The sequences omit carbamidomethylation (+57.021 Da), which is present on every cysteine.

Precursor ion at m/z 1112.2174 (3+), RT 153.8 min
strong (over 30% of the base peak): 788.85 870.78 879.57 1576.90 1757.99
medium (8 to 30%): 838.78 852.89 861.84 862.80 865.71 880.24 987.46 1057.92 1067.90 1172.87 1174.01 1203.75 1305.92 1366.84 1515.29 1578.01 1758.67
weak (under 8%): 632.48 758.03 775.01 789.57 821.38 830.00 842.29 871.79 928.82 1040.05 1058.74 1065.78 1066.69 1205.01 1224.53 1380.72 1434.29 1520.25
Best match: SSSGMPIRIENPNQFVPLYTDPQEVLDMR as its M+1 isotope (85%)
Modifications: none; From protein: Adducin 2 (ADD2, F1MXA4); Residues: 471-499; Organism: Bos taurus; Order not fixed by the main ion series: S1-N11, P12-F15, P17-L18, T20-D21, P22-R29
Matched peaks:
1576.90 y(13)
870.78 b(16)-H2O(2+)
788.85 y(13)(2+)
1757.99 b(16)
879.57 b(16)(2+)
987.46 y(8)
1203.75 y(10)
1578.01 y(13) 13C
1366.84 y(11)
1174.01 b(21)(2+)
838.78 y(14)(2+)
1172.87 b(11)
632.48 a(7)

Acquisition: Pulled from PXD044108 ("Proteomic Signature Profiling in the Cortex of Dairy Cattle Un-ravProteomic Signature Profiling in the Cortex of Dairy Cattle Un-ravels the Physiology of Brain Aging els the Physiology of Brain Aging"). Sample source (organism): Bos taurus. Sample details: material: brain cortex; health: healthy; treatment: adult (7-12 years). The protease used was trypsin. Instrument: LTQ Orbitrap; fragmentation: CID. MS2 resolution: low (0.5 m/z tolerance).